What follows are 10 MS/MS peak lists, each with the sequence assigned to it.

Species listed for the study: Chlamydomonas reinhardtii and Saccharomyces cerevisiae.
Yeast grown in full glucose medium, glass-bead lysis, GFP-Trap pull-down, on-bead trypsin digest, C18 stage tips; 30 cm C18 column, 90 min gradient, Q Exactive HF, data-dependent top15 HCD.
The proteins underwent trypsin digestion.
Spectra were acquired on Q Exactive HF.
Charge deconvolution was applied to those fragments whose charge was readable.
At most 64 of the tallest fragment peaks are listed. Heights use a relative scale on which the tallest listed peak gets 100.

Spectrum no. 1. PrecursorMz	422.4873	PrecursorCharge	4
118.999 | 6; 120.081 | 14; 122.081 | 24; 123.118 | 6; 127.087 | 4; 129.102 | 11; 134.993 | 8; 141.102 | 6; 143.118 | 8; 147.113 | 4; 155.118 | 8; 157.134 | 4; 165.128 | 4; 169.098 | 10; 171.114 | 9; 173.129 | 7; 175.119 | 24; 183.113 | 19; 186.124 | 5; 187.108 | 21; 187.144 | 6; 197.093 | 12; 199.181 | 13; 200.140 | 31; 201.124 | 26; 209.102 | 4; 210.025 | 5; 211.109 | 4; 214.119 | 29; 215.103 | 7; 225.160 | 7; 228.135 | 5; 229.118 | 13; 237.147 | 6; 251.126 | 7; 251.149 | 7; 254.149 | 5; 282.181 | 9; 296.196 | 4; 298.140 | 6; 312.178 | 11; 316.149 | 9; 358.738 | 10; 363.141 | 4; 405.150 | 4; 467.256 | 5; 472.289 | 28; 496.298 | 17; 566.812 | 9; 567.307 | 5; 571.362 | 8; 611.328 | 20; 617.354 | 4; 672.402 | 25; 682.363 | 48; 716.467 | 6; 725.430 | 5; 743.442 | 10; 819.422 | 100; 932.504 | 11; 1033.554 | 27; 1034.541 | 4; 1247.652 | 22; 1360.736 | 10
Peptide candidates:
1) VNILDVTLHADAIHR | 0.99
Molecular formula: C74H123N23O22 | Precursor mass error: -0.7 ppm | Source protein: Elongation factor 2 (EFT1, P32324) | Location: 686-700 | Organism: Saccharomyces cerevisiae
Peak assignments:
118.999 | 6 ?; 120.081 | 14 ?; 122.081 | 24 ?; 123.118 | 6 ?; 127.087 | 4 ?; 129.102 | 11 ?; 134.993 | 8 ?; 141.102 | 6 ?; 143.118 | 8 ?; 147.113 | 4 ?; 155.118 | 8 ?; 157.134 | 4 ?; 165.128 | 4 ?; 169.098 | 10 ?; 171.114 | 9 ?; 173.129 | 7 int. VT-CO; 175.119 | 24 y1; 183.113 | 19 int. VT-H2O; 186.124 | 5 a2; 187.108 | 21 int. DV-CO; 187.144 | 6 ?; 197.093 | 12 b2-NH3; 199.181 | 13 ?; 200.140 | 31 int. NI-CO; 201.124 | 26 int. VT; 209.102 | 4 int. HA; 210.025 | 5 ?; 211.109 | 4 ?; 214.119 | 29 b2; 215.103 | 7 int. DV; 225.160 | 7 ?; 228.135 | 5 int. NI; 229.118 | 13 int. LD; 237.147 | 6 ?; 251.126 | 7 ?; 251.149 | 7 int. LH; 254.149 | 5 ?; 282.181 | 9 ?; 296.196 | 4 ?; 298.140 | 6 int. DVT-H2O; 312.178 | 11 y2; 316.149 | 9 int. DVT; 358.738 | 10 ?; 363.141 | 4 ?; 405.150 | 4 ?; 467.256 | 5 ?; 472.289 | 28 ?; 496.298 | 17 y4; 566.812 | 9 y10++; 567.307 | 5 ?; 571.362 | 8 ?; 611.328 | 20 y5; 617.354 | 4 ?; 672.402 | 25 ?; 682.363 | 48 y6; 716.467 | 6 ?; 725.430 | 5 ?; 743.442 | 10 ?; 819.422 | 100 y7; 932.504 | 11 y8; 1033.554 | 27 y9; 1034.541 | 4 ?; 1247.652 | 22 y11; 1360.736 | 10 y12

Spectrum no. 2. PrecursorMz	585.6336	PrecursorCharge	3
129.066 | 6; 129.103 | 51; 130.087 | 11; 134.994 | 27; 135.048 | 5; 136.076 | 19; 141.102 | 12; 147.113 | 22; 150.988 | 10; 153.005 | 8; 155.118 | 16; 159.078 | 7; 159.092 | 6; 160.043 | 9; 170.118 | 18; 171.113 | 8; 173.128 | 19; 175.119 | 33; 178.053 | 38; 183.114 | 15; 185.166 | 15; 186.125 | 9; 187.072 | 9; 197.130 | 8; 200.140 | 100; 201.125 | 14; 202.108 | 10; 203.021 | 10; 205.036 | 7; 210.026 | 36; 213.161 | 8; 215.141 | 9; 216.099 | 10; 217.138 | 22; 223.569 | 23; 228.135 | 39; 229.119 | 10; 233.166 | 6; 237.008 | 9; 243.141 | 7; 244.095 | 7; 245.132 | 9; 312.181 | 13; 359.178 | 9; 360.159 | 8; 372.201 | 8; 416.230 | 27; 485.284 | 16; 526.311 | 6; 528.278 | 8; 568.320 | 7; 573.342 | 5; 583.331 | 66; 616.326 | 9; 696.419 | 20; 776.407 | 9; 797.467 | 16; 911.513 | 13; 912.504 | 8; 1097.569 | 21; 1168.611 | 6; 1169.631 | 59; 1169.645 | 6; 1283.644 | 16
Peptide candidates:
1) NIMLDAGENTLGTIHR | 0.99
Molecular formula: C73H123N23O25S | Precursor mass error: +0.5 ppm | Source protein: Ribonuclease Z (TRZ1, P36159) | Location: 504-519 | Organism: Saccharomyces cerevisiae
Peak assignments:
129.066 | 6 ?; 129.103 | 51 ?; 130.087 | 11 ?; 134.994 | 27 ?; 135.048 | 5 ?; 136.076 | 19 ?; 141.102 | 12 ?; 147.113 | 22 ?; 150.988 | 10 ?; 153.005 | 8 ?; 155.118 | 16 ?; 159.078 | 7 ?; 159.092 | 6 ?; 160.043 | 9 ?; 170.118 | 18 ?; 171.113 | 8 ?; 173.128 | 19 ?; 175.119 | 33 y1; 178.053 | 38 ?; 183.114 | 15 ?; 185.166 | 15 ?; 186.125 | 9 ?; 187.072 | 9 ?; 197.130 | 8 ?; 200.140 | 100 a2; 201.125 | 14 ?; 202.108 | 10 ?; 203.021 | 10 ?; 205.036 | 7 ?; 210.026 | 36 ?; 213.161 | 8 ?; 215.141 | 9 ?; 216.099 | 10 ?; 217.138 | 22 ?; 223.569 | 23 ?; 228.135 | 39 b2; 229.119 | 10 ?; 233.166 | 6 ?; 237.008 | 9 ?; 243.141 | 7 ?; 244.095 | 7 int. DAG; 245.132 | 9 ?; 312.181 | 13 y2; 359.178 | 9 b3; 360.159 | 8 int. MLD; 372.201 | 8 ?; 416.230 | 27 ?; 485.284 | 16 ?; 526.311 | 6 y4; 528.278 | 8 ?; 568.320 | 7 ?; 573.342 | 5 ?; 583.331 | 66 y5; 616.326 | 9 ?; 696.419 | 20 y6; 776.407 | 9 ?; 797.467 | 16 y7; 911.513 | 13 y8; 912.504 | 8 ?; 1097.569 | 21 y10; 1168.611 | 6 y11; 1169.631 | 59 ?; 1169.645 | 6 ?; 1283.644 | 16 y12

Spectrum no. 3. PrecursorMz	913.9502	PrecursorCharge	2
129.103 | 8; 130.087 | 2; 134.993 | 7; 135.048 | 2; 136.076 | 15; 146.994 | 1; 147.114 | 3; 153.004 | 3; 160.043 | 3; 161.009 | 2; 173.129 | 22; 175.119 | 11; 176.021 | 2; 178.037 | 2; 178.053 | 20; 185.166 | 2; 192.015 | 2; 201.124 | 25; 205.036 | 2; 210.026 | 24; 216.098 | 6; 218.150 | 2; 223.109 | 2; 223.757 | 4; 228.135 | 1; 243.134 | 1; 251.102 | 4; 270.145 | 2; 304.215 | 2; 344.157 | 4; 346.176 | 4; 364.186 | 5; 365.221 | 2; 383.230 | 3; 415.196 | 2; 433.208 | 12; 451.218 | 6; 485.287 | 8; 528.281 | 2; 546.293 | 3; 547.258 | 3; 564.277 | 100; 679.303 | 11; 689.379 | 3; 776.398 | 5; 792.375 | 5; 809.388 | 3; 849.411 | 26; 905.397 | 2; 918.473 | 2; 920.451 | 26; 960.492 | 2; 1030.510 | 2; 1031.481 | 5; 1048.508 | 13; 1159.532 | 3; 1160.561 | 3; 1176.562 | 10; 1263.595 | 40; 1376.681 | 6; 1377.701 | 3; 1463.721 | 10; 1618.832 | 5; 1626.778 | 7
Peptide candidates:
1) TVYSLSQQAGLDPYER | 0.99
Molecular formula: C80H123N21O28 | Precursor mass error: +0.7 ppm | Source protein: Nucleoporin NUP84 (NUP84, P52891) | Location: 246-261 | Organism: Saccharomyces cerevisiae
Peak assignments:
129.103 | 8 ?; 130.087 | 2 ?; 134.993 | 7 ?; 135.048 | 2 ?; 136.076 | 15 immonium Y; 146.994 | 1 ?; 147.114 | 3 ?; 153.004 | 3 ?; 160.043 | 3 ?; 161.009 | 2 ?; 173.129 | 22 a2; 175.119 | 11 y1; 176.021 | 2 ?; 178.037 | 2 ?; 178.053 | 20 ?; 185.166 | 2 ?; 192.015 | 2 ?; 201.124 | 25 b2; 205.036 | 2 ?; 210.026 | 24 ?; 216.098 | 6 int. SQ; 218.150 | 2 ?; 223.109 | 2 int. YS-CO; 223.757 | 4 ?; 228.135 | 1 ?; 243.134 | 1 ?; 251.102 | 4 int. YS; 270.145 | 2 ?; 304.215 | 2 ?; 344.157 | 4 int. SQQ; 346.176 | 4 b3-H2O; 364.186 | 5 b3; 365.221 | 2 ?; 383.230 | 3 ?; 415.196 | 2 int. SQQA; 433.208 | 12 b4-H2O; 451.218 | 6 b4; 485.287 | 8 ?; 528.281 | 2 ?; 546.293 | 3 b5-H2O; 547.258 | 3 y4-NH3; 564.277 | 100 y4; 679.303 | 11 y5; 689.379 | 3 ?; 776.398 | 5 ?; 792.375 | 5 ?; 809.388 | 3 ?; 849.411 | 26 y7; 905.397 | 2 ?; 918.473 | 2 ?; 920.451 | 26 y8; 960.492 | 2 ?; 1030.510 | 2 ?; 1031.481 | 5 y9-NH3; 1048.508 | 13 y9; 1159.532 | 3 y10-NH3; 1160.561 | 3 ?; 1176.562 | 10 y10; 1263.595 | 40 y11; 1376.681 | 6 y12; 1377.701 | 3 ?; 1463.721 | 10 y13; 1618.832 | 5 ?; 1626.778 | 7 y14

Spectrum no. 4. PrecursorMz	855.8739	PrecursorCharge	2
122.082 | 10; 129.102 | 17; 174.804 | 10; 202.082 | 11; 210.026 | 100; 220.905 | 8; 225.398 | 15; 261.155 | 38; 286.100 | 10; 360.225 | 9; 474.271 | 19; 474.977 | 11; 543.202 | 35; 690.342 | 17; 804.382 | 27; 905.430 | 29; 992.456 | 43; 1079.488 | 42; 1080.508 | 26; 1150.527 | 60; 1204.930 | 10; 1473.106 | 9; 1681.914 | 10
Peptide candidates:
1) ETSNEASSTNSENVNK | 0.99
Molecular formula: C65H107N21O33 | Precursor mass error: -0.4 ppm | Source protein: ATP-dependent bile acid permease (YBT1, P32386) | Location: 1509-1524 | Organism: Saccharomyces cerevisiae
Peak assignments:
122.082 | 10 ?; 129.102 | 17 y1-H2O; 174.804 | 10 ?; 202.082 | 11 int. SN; 210.026 | 100 ?; 220.905 | 8 ?; 225.398 | 15 ?; 261.155 | 38 y2; 286.100 | 10 ?; 360.225 | 9 y3; 474.271 | 19 y4; 474.977 | 11 ?; 543.202 | 35 b5-H2O; 690.342 | 17 y6; 804.382 | 27 y7; 905.430 | 29 y8; 992.456 | 43 y9; 1079.488 | 42 y10; 1080.508 | 26 ?; 1150.527 | 60 y11; 1204.930 | 10 ?; 1473.106 | 9 ?; 1681.914 | 10 ?

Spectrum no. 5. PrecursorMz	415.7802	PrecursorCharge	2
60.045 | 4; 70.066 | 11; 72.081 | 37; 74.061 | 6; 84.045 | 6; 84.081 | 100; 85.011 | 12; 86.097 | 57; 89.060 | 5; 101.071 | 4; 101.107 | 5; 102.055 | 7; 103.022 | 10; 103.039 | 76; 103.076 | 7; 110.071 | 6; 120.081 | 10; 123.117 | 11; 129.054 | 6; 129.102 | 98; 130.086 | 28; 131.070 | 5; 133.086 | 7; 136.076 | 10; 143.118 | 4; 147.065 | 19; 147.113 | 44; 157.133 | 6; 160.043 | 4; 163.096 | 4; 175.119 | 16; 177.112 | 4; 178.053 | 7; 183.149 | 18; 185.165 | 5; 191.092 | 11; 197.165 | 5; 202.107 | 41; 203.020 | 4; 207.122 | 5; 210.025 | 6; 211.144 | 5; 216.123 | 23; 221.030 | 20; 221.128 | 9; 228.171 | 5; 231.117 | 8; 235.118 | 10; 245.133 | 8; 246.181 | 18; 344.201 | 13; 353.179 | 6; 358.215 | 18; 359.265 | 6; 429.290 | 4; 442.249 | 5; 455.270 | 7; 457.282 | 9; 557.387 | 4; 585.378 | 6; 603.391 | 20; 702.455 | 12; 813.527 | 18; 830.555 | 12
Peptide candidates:
1) KVMLLVK | 0.98
Molecular formula: C39H75N9O8S | Precursor mass error: -0.1 ppm | Source protein: 6-phosphogluconate dehydrogenase, decarboxylating 1 (GND1, P38720) | Location: 69-75 | Organism: Saccharomyces cerevisiae
Peak assignments:
60.045 | 4 ?; 70.066 | 11 ?; 72.081 | 37 immonium V; 74.061 | 6 ?; 84.045 | 6 ?; 84.081 | 100 immonium K-NH3; 85.011 | 12 ?; 86.097 | 57 immonium L/I; 89.060 | 5 ?; 101.071 | 4 ?; 101.107 | 5 a1; 102.055 | 7 ?; 103.022 | 10 ?; 103.039 | 76 ?; 103.076 | 7 ?; 110.071 | 6 ?; 120.081 | 10 ?; 123.117 | 11 ?; 129.054 | 6 ?; 129.102 | 98 y1-H2O; 130.086 | 28 y1-NH3; 131.070 | 5 ?; 133.086 | 7 ?; 136.076 | 10 ?; 143.118 | 4 ?; 147.065 | 19 ?; 147.113 | 44 y1; 157.133 | 6 ?; 160.043 | 4 ?; 163.096 | 4 ?; 175.119 | 16 ?; 177.112 | 4 ?; 178.053 | 7 ?; 183.149 | 18 ?; 185.165 | 5 ?; 191.092 | 11 ?; 197.165 | 5 ?; 202.107 | 41 ?; 203.020 | 4 ?; 207.122 | 5 ?; 210.025 | 6 ?; 211.144 | 5 b2-NH3; 216.123 | 23 ?; 221.030 | 20 ?; 221.128 | 9 ?; 228.171 | 5 b2; 231.117 | 8 ?; 235.118 | 10 ?; 245.133 | 8 ?; 246.181 | 18 y2; 344.201 | 13 int. VML; 353.179 | 6 ?; 358.215 | 18 int. MLL; 359.265 | 6 y3; 429.290 | 4 ?; 442.249 | 5 ?; 455.270 | 7 b4-NH3; 457.282 | 9 int. VMLL; 557.387 | 4 a5; 585.378 | 6 b5; 603.391 | 20 y5; 702.455 | 12 y6; 813.527 | 18 ?; 830.555 | 12 p

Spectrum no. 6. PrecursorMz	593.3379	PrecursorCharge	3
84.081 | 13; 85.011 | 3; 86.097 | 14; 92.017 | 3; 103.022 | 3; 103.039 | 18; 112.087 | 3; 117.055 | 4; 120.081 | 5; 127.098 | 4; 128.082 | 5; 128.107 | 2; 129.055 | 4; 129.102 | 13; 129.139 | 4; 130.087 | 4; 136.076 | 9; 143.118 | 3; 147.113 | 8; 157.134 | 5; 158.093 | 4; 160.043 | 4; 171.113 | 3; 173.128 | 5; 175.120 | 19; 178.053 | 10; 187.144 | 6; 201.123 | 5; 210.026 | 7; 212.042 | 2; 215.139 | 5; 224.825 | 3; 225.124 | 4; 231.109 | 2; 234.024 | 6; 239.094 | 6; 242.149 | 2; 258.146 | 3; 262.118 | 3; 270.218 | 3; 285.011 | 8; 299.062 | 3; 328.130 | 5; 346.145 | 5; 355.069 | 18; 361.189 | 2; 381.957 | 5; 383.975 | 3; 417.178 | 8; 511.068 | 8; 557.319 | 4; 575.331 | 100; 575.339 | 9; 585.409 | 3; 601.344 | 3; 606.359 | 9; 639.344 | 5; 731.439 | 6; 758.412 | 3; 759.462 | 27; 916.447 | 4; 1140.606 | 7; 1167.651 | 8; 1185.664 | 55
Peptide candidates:
1) TTNVDLHRVIQAAALR | 0.85
Molecular formula: C76H132N26O23 | Precursor mass error: -2.2 ppm
Peak assignments:
84.081 | 13 ?; 85.011 | 3 ?; 86.097 | 14 immonium L/I; 92.017 | 3 ?; 103.022 | 3 ?; 103.039 | 18 ?; 112.087 | 3 immonium R-NH3; 117.055 | 4 ?; 120.081 | 5 ?; 127.098 | 4 ?; 128.082 | 5 ?; 128.107 | 2 ?; 129.055 | 4 ?; 129.102 | 13 ?; 129.139 | 4 ?; 130.087 | 4 ?; 136.076 | 9 ?; 143.118 | 3 ?; 147.113 | 8 ?; 157.134 | 5 ?; 158.093 | 4 y1-NH3; 160.043 | 4 ?; 171.113 | 3 ?; 173.128 | 5 ?; 175.120 | 19 y1; 178.053 | 10 ?; 187.144 | 6 ?; 201.123 | 5 ?; 210.026 | 7 ?; 212.042 | 2 ?; 215.139 | 5 ?; 224.825 | 3 ?; 225.124 | 4 ?; 231.109 | 2 ?; 234.024 | 6 ?; 239.094 | 6 ?; 242.149 | 2 ?; 258.146 | 3 ?; 262.118 | 3 ?; 270.218 | 3 ?; 285.011 | 8 ?; 299.062 | 3 ?; 328.130 | 5 ?; 346.145 | 5 ?; 355.069 | 18 ?; 361.189 | 2 ?; 381.957 | 5 ?; 383.975 | 3 ?; 417.178 | 8 ?; 511.068 | 8 ?; 557.319 | 4 ?; 575.331 | 100 b10++; 575.339 | 9 ?; 585.409 | 3 ?; 601.344 | 3 ?; 606.359 | 9 ?; 639.344 | 5 b11++; 731.439 | 6 y13++; 758.412 | 3 ?; 759.462 | 27 ?; 916.447 | 4 ?; 1140.606 | 7 ?; 1167.651 | 8 ?; 1185.664 | 55 ?

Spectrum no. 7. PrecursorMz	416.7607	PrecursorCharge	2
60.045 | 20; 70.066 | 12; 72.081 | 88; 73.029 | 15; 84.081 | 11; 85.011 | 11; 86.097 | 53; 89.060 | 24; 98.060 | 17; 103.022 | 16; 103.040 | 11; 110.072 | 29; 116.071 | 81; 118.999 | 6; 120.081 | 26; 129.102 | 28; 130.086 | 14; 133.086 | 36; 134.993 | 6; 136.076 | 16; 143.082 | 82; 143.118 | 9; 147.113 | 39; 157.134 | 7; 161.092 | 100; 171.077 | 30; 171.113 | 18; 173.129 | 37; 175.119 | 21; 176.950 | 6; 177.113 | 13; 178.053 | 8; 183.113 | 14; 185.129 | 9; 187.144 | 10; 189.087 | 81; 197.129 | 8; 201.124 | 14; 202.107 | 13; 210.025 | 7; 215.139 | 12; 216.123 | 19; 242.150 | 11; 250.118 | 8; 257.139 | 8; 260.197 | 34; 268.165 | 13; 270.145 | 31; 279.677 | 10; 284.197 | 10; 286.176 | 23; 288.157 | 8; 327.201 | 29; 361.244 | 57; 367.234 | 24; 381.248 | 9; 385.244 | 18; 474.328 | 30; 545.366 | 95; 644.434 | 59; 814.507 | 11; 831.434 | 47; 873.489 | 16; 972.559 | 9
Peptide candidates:
1) STVAITLK | 0.99
Molecular formula: C37H69N9O12 | Precursor mass error: +0.3 ppm | Source protein: eIF-2-alpha kinase activator GCN1 (GCN1, P33892) | Location: 1185-1192 | Organism: Saccharomyces cerevisiae
Peak assignments:
60.045 | 20 a1; 70.066 | 12 ?; 72.081 | 88 immonium V; 73.029 | 15 ?; 84.081 | 11 immonium K-NH3; 85.011 | 11 ?; 86.097 | 53 immonium L/I; 89.060 | 24 ?; 98.060 | 17 ?; 103.022 | 16 ?; 103.040 | 11 ?; 110.072 | 29 ?; 116.071 | 81 ?; 118.999 | 6 ?; 120.081 | 26 ?; 129.102 | 28 y1-H2O; 130.086 | 14 y1-NH3; 133.086 | 36 ?; 134.993 | 6 ?; 136.076 | 16 ?; 143.082 | 82 ?; 143.118 | 9 int. VA-CO; 147.113 | 39 y1; 157.134 | 7 int. AI-CO; 161.092 | 100 a2; 171.077 | 30 b2-H2O; 171.113 | 18 int. VA; 173.129 | 37 int. TV-CO; 175.119 | 21 ?; 176.950 | 6 ?; 177.113 | 13 ?; 178.053 | 8 ?; 183.113 | 14 int. TV-H2O; 185.129 | 9 int. AI; 187.144 | 10 int. IT-CO; 189.087 | 81 b2; 197.129 | 8 int. IT-H2O; 201.124 | 14 int. TV; 202.107 | 13 ?; 210.025 | 7 ?; 215.139 | 12 int. IT; 216.123 | 19 ?; 242.150 | 11 ?; 250.118 | 8 ?; 257.139 | 8 ?; 260.197 | 34 y2; 268.165 | 13 int. AIT-H2O; 270.145 | 31 b3-H2O; 279.677 | 10 ?; 284.197 | 10 int. VAI; 286.176 | 23 int. AIT; 288.157 | 8 b3; 327.201 | 29 ?; 361.244 | 57 y3; 367.234 | 24 ?; 381.248 | 9 ?; 385.244 | 18 int. TVAI; 474.328 | 30 y4; 545.366 | 95 y5; 644.434 | 59 y6; 814.507 | 11 ?; 831.434 | 47 ?; 873.489 | 16 ?; 972.559 | 9 ?

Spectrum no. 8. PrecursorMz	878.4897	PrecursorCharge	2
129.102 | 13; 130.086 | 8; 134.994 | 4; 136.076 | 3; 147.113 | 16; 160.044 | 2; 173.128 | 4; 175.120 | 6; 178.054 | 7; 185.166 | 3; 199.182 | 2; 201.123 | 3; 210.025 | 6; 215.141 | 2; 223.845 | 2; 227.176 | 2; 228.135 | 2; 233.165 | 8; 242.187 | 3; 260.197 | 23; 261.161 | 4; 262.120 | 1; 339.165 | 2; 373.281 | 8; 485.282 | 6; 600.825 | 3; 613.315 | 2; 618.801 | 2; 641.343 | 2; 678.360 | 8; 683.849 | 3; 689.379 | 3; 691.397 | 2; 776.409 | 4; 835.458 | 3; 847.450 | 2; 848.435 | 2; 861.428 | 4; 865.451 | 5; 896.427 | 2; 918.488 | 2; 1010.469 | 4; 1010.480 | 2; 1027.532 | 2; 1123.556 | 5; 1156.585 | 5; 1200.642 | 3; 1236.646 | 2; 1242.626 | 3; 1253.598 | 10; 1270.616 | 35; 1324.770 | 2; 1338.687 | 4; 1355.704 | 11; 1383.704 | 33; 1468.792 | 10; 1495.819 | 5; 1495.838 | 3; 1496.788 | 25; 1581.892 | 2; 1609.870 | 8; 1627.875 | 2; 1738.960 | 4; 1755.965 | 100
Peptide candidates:
1) LFNGPNVREENIILK | 0.99
Molecular formula: C79H130N22O23 | Precursor mass error: -1.7 ppm | Source protein: Acetyl-CoA carboxylase (ACC1, Q00955) | Location: 939-953 | Organism: Saccharomyces cerevisiae
Peak assignments:
129.102 | 13 y1-H2O; 130.086 | 8 y1-NH3; 134.994 | 4 ?; 136.076 | 3 ?; 147.113 | 16 y1; 160.044 | 2 ?; 173.128 | 4 ?; 175.120 | 6 ?; 178.054 | 7 ?; 185.166 | 3 ?; 199.182 | 2 int. II-CO; 201.123 | 3 ?; 210.025 | 6 ?; 215.141 | 2 ?; 223.845 | 2 ?; 227.176 | 2 int. II; 228.135 | 2 int. NI; 233.165 | 8 a2; 242.187 | 3 y2-H2O; 260.197 | 23 y2; 261.161 | 4 b2; 262.120 | 1 int. FN; 339.165 | 2 ?; 373.281 | 8 y3; 485.282 | 6 ?; 600.825 | 3 ?; 613.315 | 2 ?; 618.801 | 2 ?; 641.343 | 2 ?; 678.360 | 8 ?; 683.849 | 3 b12-NH3++; 689.379 | 3 ?; 691.397 | 2 y12++; 776.409 | 4 ?; 835.458 | 3 ?; 847.450 | 2 ?; 848.435 | 2 ?; 861.428 | 4 ?; 865.451 | 5 ?; 896.427 | 2 ?; 918.488 | 2 ?; 1010.469 | 4 ?; 1010.480 | 2 ?; 1027.532 | 2 b9; 1123.556 | 5 ?; 1156.585 | 5 b10; 1200.642 | 3 ?; 1236.646 | 2 ?; 1242.626 | 3 a11; 1253.598 | 10 b11-NH3; 1270.616 | 35 b11; 1324.770 | 2 y11; 1338.687 | 4 ?; 1355.704 | 11 a12; 1383.704 | 33 b12; 1468.792 | 10 a13; 1495.819 | 5 y13; 1495.838 | 3 ?; 1496.788 | 25 b13; 1581.892 | 2 ?; 1609.870 | 8 b14; 1627.875 | 2 ?; 1738.960 | 4 ?; 1755.965 | 100 ?

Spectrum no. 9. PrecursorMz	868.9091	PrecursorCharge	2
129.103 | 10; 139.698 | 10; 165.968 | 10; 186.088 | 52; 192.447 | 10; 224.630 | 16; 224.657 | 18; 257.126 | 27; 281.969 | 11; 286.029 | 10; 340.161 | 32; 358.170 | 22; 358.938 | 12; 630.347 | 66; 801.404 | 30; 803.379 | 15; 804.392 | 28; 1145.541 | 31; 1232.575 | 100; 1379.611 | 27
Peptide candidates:
1) ANATFSSEQGNPKEEK | 0.90
Molecular formula: C72H113N21O29 | Precursor mass error: +1.3 ppm | Source protein: Uncharacterized mitochondrial membrane protein FMP10 (FMP10, P40098) | Location: 229-244 | Organism: Saccharomyces cerevisiae
Peak assignments:
129.103 | 10 y1-H2O; 139.698 | 10 ?; 165.968 | 10 ?; 186.088 | 52 b2; 192.447 | 10 ?; 224.630 | 16 ?; 224.657 | 18 ?; 257.126 | 27 b3; 281.969 | 11 ?; 286.029 | 10 ?; 340.161 | 32 b4-H2O; 358.170 | 22 b4; 358.938 | 12 ?; 630.347 | 66 y5; 801.404 | 30 y7; 803.379 | 15 ?; 804.392 | 28 ?; 1145.541 | 31 y10; 1232.575 | 100 y11; 1379.611 | 27 ?

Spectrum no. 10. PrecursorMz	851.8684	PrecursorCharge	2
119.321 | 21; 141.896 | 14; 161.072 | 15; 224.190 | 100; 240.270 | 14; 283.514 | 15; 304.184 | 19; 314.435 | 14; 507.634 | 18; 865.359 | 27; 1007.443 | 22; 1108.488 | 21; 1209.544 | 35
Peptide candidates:
1) SSM[+15.9949]TATTAANSNSNSSR | 0.90
Molecular formula: C62H107N23O31S | Precursor mass error: -0.1 ppm | Source protein: Casein kinase I homolog 1 (YCK1, P23291) | Location: 43-59 | Organism: Saccharomyces cerevisiae
Peak assignments:
119.321 | 21 ?; 141.896 | 14 ?; 161.072 | 15 ?; 224.190 | 100 ?; 240.270 | 14 ?; 283.514 | 15 ?; 304.184 | 19 ?; 314.435 | 14 ?; 507.634 | 18 ?; 865.359 | 27 y8; 1007.443 | 22 y10; 1108.488 | 21 y11; 1209.544 | 35 y12